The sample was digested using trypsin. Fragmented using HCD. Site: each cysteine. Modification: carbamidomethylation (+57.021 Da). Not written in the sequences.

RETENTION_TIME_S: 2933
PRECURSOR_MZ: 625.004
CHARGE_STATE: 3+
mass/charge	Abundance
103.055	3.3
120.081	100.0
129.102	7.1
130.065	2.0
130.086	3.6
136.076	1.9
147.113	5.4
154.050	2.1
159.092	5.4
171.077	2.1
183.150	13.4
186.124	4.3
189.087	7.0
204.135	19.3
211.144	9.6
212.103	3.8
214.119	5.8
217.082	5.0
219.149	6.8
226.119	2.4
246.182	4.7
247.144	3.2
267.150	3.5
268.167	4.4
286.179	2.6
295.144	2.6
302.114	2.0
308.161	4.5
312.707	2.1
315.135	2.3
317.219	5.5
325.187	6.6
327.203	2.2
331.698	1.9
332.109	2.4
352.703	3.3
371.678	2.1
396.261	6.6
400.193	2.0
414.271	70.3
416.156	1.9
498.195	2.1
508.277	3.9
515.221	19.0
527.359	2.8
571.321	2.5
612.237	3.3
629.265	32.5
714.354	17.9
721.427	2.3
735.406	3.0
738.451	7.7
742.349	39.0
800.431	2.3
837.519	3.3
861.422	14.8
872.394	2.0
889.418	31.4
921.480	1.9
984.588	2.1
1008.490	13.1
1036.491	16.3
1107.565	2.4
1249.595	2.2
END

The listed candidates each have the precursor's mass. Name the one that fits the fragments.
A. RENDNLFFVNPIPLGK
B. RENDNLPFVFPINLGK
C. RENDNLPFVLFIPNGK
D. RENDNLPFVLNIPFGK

A
Compare the matched b and y ions: 18 for A, 9 for B, 8 for C and 8 for D.

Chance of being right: 0.99
Identified fragments: 120.081 -> imm F; 414.271 -> y4; 742.349 -> b6; 629.265 -> b5; 889.418 -> b7; 204.135 -> y2; 515.221 -> b4; 714.354 -> a6; 1036.491 -> b8; 861.422 -> a7; 183.150 -> internal-PI-CO; 1008.490 -> a8; 211.144 -> internal-PI; 738.451 -> y7; 129.102 -> y1-H2O; 219.149 -> internal-FV-CO; 396.261 -> y4-H2O; 325.187 -> internal-NPI; 214.119 -> internal-VN; 317.219 -> y3; 147.113 -> y1; 268.167 -> internal-PLG; 186.124 -> y2-H2O; 212.103 -> internal-NP; 130.086 -> y1-NH3; 267.150 -> internal-FF-CO; 837.519 -> y8; 612.237 -> b5-NH3; 247.144 -> internal-FV; 527.359 -> y5; 295.144 -> internal-FF; 315.135 -> b5++; 721.427 -> y7-NH3; 1249.595 -> b10; 498.195 -> b4-NH3; 312.707 -> y6++; 371.678 -> b6++; 984.588 -> y9; 400.193 -> b3; 872.394 -> b7-NH3